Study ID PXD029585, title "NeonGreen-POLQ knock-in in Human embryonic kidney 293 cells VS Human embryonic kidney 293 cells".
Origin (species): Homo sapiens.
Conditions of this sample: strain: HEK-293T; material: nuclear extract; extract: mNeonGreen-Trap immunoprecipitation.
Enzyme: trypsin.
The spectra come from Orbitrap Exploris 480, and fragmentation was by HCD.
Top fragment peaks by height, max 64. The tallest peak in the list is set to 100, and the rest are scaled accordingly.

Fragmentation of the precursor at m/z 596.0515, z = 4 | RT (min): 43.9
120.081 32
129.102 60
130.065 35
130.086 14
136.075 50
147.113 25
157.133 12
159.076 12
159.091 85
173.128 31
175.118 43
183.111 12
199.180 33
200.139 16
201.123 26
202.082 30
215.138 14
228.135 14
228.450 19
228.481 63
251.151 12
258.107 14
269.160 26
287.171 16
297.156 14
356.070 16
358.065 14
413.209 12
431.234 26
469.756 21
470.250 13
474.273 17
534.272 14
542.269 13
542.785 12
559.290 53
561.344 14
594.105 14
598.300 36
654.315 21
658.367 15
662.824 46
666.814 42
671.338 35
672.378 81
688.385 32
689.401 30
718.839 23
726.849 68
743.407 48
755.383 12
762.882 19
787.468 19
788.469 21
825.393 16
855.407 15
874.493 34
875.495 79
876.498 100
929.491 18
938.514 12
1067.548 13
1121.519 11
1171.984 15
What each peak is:
m/z 175.118: y1 +R
m/z 431.234: y3 +QQ
m/z 559.290: y4 +Q
m/z 672.378: y5 +L
m/z 743.407: y6 +A
m/z 929.491: y7 +W
m/z 413.209: b6^2+
m/z 469.756: b7^2+ +L
m/z 1067.548: b8 +E
m/z 534.272: b8^2+
m/z 598.300: b9^2+ +Q
m/z 662.824: b10^2+ +E
m/z 726.849: b11^2+ +Q
m/z 855.407: b13^2+ +WA
m/z 542.269: y4-NH3
m/z 654.315: b10-NH3^2+
m/z 120.081: imm F
m/z 159.091: imm W
Leading candidate: QRFQQHLEQEQWALQQQR
P(correct): 99%
Formula: C103H157N35O31 | Share of listed intensity explained: 36% | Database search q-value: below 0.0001 | Protein's organism: Homo sapiens | Neutral mass: 2380.177 Da